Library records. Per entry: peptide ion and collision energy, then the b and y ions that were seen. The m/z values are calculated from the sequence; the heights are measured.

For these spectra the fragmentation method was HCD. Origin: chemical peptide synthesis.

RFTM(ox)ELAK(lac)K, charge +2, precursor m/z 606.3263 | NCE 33
m/z:147.113 | ab:75 | assignment:y1 / m/z:304.177 | ab:3 | assignment:b2
m/z:341.155 | ab:4 | assignment:b5++ / m/z:347.229 | ab:100 | assignment:y2
m/z:397.697 | ab:4 | assignment:b6++ / m/z:405.224 | ab:3 | assignment:b3
m/z:418.266 | ab:20 | assignment:y3 / m/z:531.350 | ab:13 | assignment:y4
m/z:533.273 | ab:3 | assignment:b8++ / m/z:552.260 | ab:5 | assignment:b4
m/z:660.393 | ab:3 | assignment:y5 / m/z:681.302 | ab:39 | assignment:b5
m/z:794.387 | ab:31 | assignment:b6 / m/z:865.424 | ab:95 | assignment:b7
m/z:1065.540 | ab:53 | assignment:b8

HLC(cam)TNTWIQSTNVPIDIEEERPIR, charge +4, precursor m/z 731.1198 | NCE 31
m/z:144.605 | ab:1 | assignment:y2++ / m/z:175.119 | ab:59 | assignment:y1
m/z:193.132 | ab:1 | assignment:y3++ / m/z:251.150 | ab:9 | assignment:b2
m/z:267.152 | ab:4 | assignment:y6+++ / m/z:271.182 | ab:5 | assignment:y4++
m/z:288.203 | ab:5 | assignment:y2 / m/z:335.703 | ab:3 | assignment:y5++
m/z:364.163 | ab:18 | assignment:b6++ / m/z:385.256 | ab:9 | assignment:y3
m/z:386.203 | ab:18 | assignment:y9+++ / m/z:400.225 | ab:4 | assignment:y6++
m/z:411.181 | ab:3 | assignment:b3 / m/z:456.249 | ab:7 | assignment:y11+++
m/z:521.288 | ab:20 | assignment:y8++ / m/z:541.357 | ab:6 | assignment:y4
m/z:578.801 | ab:3 | assignment:y9++ / m/z:626.271 | ab:7 | assignment:b5
m/z:670.399 | ab:6 | assignment:y5 / m/z:683.870 | ab:91 | assignment:y11++
m/z:727.319 | ab:43 | assignment:b6 / m/z:732.387 | ab:100 | assignment:y18+++
m/z:733.404 | ab:9 | assignment:y12++ / m/z:778.370 | ab:2 | assignment:b13++
m/z:790.426 | ab:16 | assignment:y13++ / m/z:799.442 | ab:3 | assignment:y6
m/z:840.949 | ab:29 | assignment:y14++ / m/z:883.438 | ab:26 | assignment:b15++
m/z:884.465 | ab:62 | assignment:y15++ / m/z:913.398 | ab:30 | assignment:b7
m/z:948.495 | ab:6 | assignment:y16++ / m/z:997.494 | ab:1 | assignment:b17++
m/z:1005.037 | ab:17 | assignment:y17++ / m/z:1026.483 | ab:5 | assignment:b8
m/z:1041.569 | ab:4 | assignment:y8 / m/z:1126.536 | ab:2 | assignment:b19++
m/z:1148.600 | ab:5 | assignment:y19++ / m/z:1317.635 | ab:2 | assignment:b22++
m/z:1366.733 | ab:2 | assignment:y11

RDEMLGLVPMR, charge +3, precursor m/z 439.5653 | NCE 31
m/z:175.119 | ab:34 | assignment:y1 / m/z:202.110 | ab:19 | assignment:y3++
m/z:251.644 | ab:3 | assignment:y4++ / m/z:266.613 | ab:1 | assignment:b4++
m/z:272.135 | ab:4 | assignment:b2 / m/z:306.159 | ab:7 | assignment:y2
m/z:323.155 | ab:2 | assignment:b5++ / m/z:351.666 | ab:3 | assignment:b6++
m/z:401.178 | ab:17 | assignment:b3 / m/z:403.212 | ab:100 | assignment:y3
m/z:408.208 | ab:1 | assignment:b7++ / m/z:457.742 | ab:1 | assignment:b8++
m/z:502.281 | ab:29 | assignment:y4 / m/z:532.218 | ab:29 | assignment:b4
m/z:615.365 | ab:6 | assignment:y5 / m/z:645.302 | ab:10 | assignment:b5
m/z:672.386 | ab:25 | assignment:y6 / m/z:702.324 | ab:54 | assignment:b6
m/z:785.470 | ab:3 | assignment:y7 / m/z:815.408 | ab:43 | assignment:b7
m/z:914.476 | ab:4 | assignment:b8

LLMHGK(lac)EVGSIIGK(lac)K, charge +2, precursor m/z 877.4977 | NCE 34
m/z:147.113 | ab:85 | assignment:y1 / m/z:227.175 | ab:70 | assignment:b2
m/z:347.229 | ab:61 | assignment:y2 / m/z:404.250 | ab:100 | assignment:y3
m/z:495.275 | ab:16 | assignment:b4 / m/z:517.334 | ab:53 | assignment:y4
m/z:698.893 | ab:60 | assignment:y12++ / m/z:717.451 | ab:16 | assignment:y6
m/z:752.412 | ab:28 | assignment:b6 / m/z:764.414 | ab:22 | assignment:y13++
m/z:774.472 | ab:31 | assignment:y7 / m/z:873.540 | ab:17 | assignment:y8
m/z:881.455 | ab:26 | assignment:b7 / m/z:980.523 | ab:26 | assignment:b8
m/z:1002.583 | ab:21 | assignment:y9 / m/z:1037.545 | ab:13 | assignment:b9
m/z:1124.577 | ab:51 | assignment:b10 / m/z:1237.661 | ab:25 | assignment:b11
m/z:1259.721 | ab:65 | assignment:y11 / m/z:1350.745 | ab:20 | assignment:b12
m/z:1396.779 | ab:29 | assignment:y12 / m/z:1527.820 | ab:12 | assignment:y13

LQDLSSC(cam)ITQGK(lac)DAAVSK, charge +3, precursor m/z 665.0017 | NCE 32
m/z:147.113 | ab:60 | assignment:y1 / m/z:234.145 | ab:49 | assignment:y2
m/z:242.150 | ab:65 | assignment:b2 / m/z:333.213 | ab:15 | assignment:y3
m/z:357.177 | ab:100 | assignment:b3 / m/z:395.719 | ab:6 | assignment:y7++
m/z:404.250 | ab:19 | assignment:y4 / m/z:424.230 | ab:16 | assignment:y8++
m/z:470.261 | ab:43 | assignment:b4 / m/z:475.287 | ab:38 | assignment:y5
m/z:488.259 | ab:12 | assignment:y9++ / m/z:538.783 | ab:4 | assignment:y10++
m/z:557.293 | ab:17 | assignment:b5 / m/z:590.314 | ab:35 | assignment:y6
m/z:595.325 | ab:8 | assignment:y11++ / m/z:644.325 | ab:21 | assignment:b6
m/z:759.859 | ab:2 | assignment:b13++ / m/z:790.430 | ab:11 | assignment:y7
m/z:847.452 | ab:75 | assignment:y8 / m/z:923.946 | ab:8 | assignment:b17++
m/z:940.457 | ab:21 | assignment:y17++ / m/z:975.511 | ab:17 | assignment:y9
m/z:1076.558 | ab:43 | assignment:y10 / m/z:1189.642 | ab:9 | assignment:y11

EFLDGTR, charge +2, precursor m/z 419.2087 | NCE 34
m/z:175.119 | ab:30 | assignment:y1 / m/z:276.167 | ab:3 | assignment:y2
m/z:277.118 | ab:6 | assignment:b2 / m/z:281.153 | ab:1 | assignment:y5++
m/z:333.188 | ab:100 | assignment:y3 / m/z:448.215 | ab:80 | assignment:y4
m/z:561.299 | ab:47 | assignment:y5 / m/z:708.367 | ab:6 | assignment:y6

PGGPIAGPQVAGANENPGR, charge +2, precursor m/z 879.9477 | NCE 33
m/z:155.081 | ab:9 | assignment:b2 / m/z:175.119 | ab:26 | assignment:y1
m/z:212.103 | ab:22 | assignment:b3 / m/z:309.156 | ab:15 | assignment:b4
m/z:329.193 | ab:18 | assignment:y3 / m/z:422.240 | ab:25 | assignment:b5
m/z:443.236 | ab:12 | assignment:y4 / m/z:493.277 | ab:24 | assignment:b6
m/z:550.298 | ab:11 | assignment:b7 / m/z:774.400 | ab:6 | assignment:y16++
m/z:814.380 | ab:28 | assignment:y8 / m/z:831.421 | ab:7 | assignment:y18++
m/z:885.417 | ab:38 | assignment:y9 / m/z:984.486 | ab:14 | assignment:y10
m/z:1112.544 | ab:5 | assignment:y11 / m/z:1209.597 | ab:46 | assignment:y12
m/z:1266.619 | ab:100 | assignment:y13 / m/z:1337.656 | ab:40 | assignment:y14

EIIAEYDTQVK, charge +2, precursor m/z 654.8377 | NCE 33
m/z:147.113 | ab:43 | assignment:y1 / m/z:243.134 | ab:79 | assignment:b2
m/z:246.181 | ab:18 | assignment:y2 / m/z:356.218 | ab:7 | assignment:b3
m/z:374.240 | ab:26 | assignment:y3 / m/z:427.255 | ab:4 | assignment:b4
m/z:475.287 | ab:32 | assignment:y4 / m/z:590.314 | ab:21 | assignment:y5
m/z:590.316 | ab:21 | assignment:y10++ / m/z:719.361 | ab:8 | assignment:b6
m/z:753.378 | ab:55 | assignment:y6 / m/z:882.420 | ab:55 | assignment:y7
m/z:935.436 | ab:5 | assignment:b8 / m/z:953.457 | ab:100 | assignment:y8
m/z:1066.542 | ab:48 | assignment:y9

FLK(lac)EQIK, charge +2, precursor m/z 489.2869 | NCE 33
m/z:147.113 | ab:13 | assignment:y1 / m/z:260.197 | ab:9 | assignment:y2
m/z:261.160 | ab:8 | assignment:b2 / m/z:359.211 | ab:4 | assignment:y5++
m/z:388.255 | ab:11 | assignment:y3 / m/z:415.753 | ab:8 | assignment:y6++
m/z:461.276 | ab:10 | assignment:b3 / m/z:517.298 | ab:28 | assignment:y4
m/z:590.318 | ab:3 | assignment:b4 / m/z:717.414 | ab:100 | assignment:y5
m/z:830.498 | ab:36 | assignment:y6

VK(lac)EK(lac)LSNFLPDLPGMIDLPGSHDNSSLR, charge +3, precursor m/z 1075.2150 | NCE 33
m/z:175.119 | ab:92 | assignment:y1 / m/z:288.203 | ab:29 | assignment:y2
m/z:300.192 | ab:40 | assignment:b2 / m/z:429.234 | ab:16 | assignment:b3
m/z:535.255 | ab:19 | assignment:y10++ / m/z:576.310 | ab:20 | assignment:y5
m/z:629.350 | ab:17 | assignment:b4 / m/z:691.337 | ab:18 | assignment:y6
m/z:848.410 | ab:42 | assignment:y16++ / m/z:904.952 | ab:22 | assignment:y17++
m/z:1010.991 | ab:17 | assignment:y19++ / m/z:1067.533 | ab:70 | assignment:y20++
m/z:1069.502 | ab:100 | assignment:y10 / m/z:1182.586 | ab:36 | assignment:y11
m/z:1297.613 | ab:30 | assignment:y12 / m/z:1695.812 | ab:33 | assignment:y16

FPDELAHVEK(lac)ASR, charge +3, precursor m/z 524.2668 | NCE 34
m/z:175.119 | ab:44 | assignment:y1 / m/z:245.128 | ab:8 | assignment:b2
m/z:262.151 | ab:8 | assignment:y2 / m/z:333.188 | ab:17 | assignment:y3
m/z:381.211 | ab:17 | assignment:y6++ / m/z:405.693 | ab:3 | assignment:b7++
m/z:449.741 | ab:46 | assignment:y7++ / m/z:485.259 | ab:25 | assignment:y8++
m/z:533.304 | ab:35 | assignment:y4 / m/z:541.801 | ab:20 | assignment:y9++
m/z:606.323 | ab:26 | assignment:y10++ / m/z:655.325 | ab:8 | assignment:b11++
m/z:662.347 | ab:98 | assignment:y5 / m/z:663.836 | ab:100 | assignment:y11++
m/z:673.319 | ab:6 | assignment:b6 / m/z:712.362 | ab:66 | assignment:y12++
m/z:761.415 | ab:100 | assignment:y6 / m/z:898.474 | ab:76 | assignment:y7
m/z:969.511 | ab:53 | assignment:y8 / m/z:1082.595 | ab:12 | assignment:y9
m/z:1211.638 | ab:3 | assignment:y10 / m/z:1326.665 | ab:4 | assignment:y11

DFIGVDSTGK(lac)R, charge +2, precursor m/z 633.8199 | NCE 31
m/z:175.119 | ab:16 | assignment:y1 / m/z:263.103 | ab:69 | assignment:b2
m/z:310.672 | ab:1 | assignment:y5++ / m/z:376.187 | ab:10 | assignment:b3
m/z:417.719 | ab:2 | assignment:y7++ / m/z:432.257 | ab:6 | assignment:y3
m/z:433.208 | ab:11 | assignment:b4 / m/z:446.230 | ab:1 | assignment:y8++
m/z:502.772 | ab:6 | assignment:y9++ / m/z:532.277 | ab:1 | assignment:b5
m/z:533.304 | ab:5 | assignment:y4 / m/z:576.306 | ab:1 | assignment:y10++
m/z:620.336 | ab:25 | assignment:y5 / m/z:735.363 | ab:53 | assignment:y6
m/z:834.432 | ab:14 | assignment:y7 / m/z:891.453 | ab:100 | assignment:y8
m/z:1004.537 | ab:15 | assignment:y9 / m/z:1092.521 | ab:1 | assignment:b10

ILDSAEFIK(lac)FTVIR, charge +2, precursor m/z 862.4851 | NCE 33
m/z:175.119 | ab:51 | assignment:y1 / m/z:227.175 | ab:32 | assignment:b2
m/z:288.203 | ab:16 | assignment:y2 / m/z:342.202 | ab:25 | assignment:b3
m/z:387.271 | ab:17 | assignment:y3 / m/z:429.234 | ab:5 | assignment:b4
m/z:488.319 | ab:29 | assignment:y4 / m/z:500.271 | ab:6 | assignment:b5
m/z:629.314 | ab:5 | assignment:b6 / m/z:635.388 | ab:55 | assignment:y5
m/z:776.383 | ab:7 | assignment:b7 / m/z:835.504 | ab:91 | assignment:y6
m/z:889.467 | ab:2 | assignment:b8 / m/z:948.588 | ab:75 | assignment:y7
m/z:1095.656 | ab:100 | assignment:y8 / m/z:1224.699 | ab:86 | assignment:y9
m/z:1295.736 | ab:41 | assignment:y10 / m/z:1382.768 | ab:40 | assignment:y11
m/z:1497.795 | ab:81 | assignment:y12 / m/z:1610.879 | ab:7 | assignment:y13

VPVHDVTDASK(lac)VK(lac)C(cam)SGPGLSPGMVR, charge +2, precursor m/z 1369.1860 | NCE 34
m/z:175.119 | ab:60 | assignment:y1 / m/z:548.283 | ab:98 | assignment:b5
m/z:559.302 | ab:100 | assignment:y5 / m/z:646.334 | ab:51 | assignment:y6
m/z:1057.546 | ab:80 | assignment:y11 / m/z:1221.611 | ab:60 | assignment:b11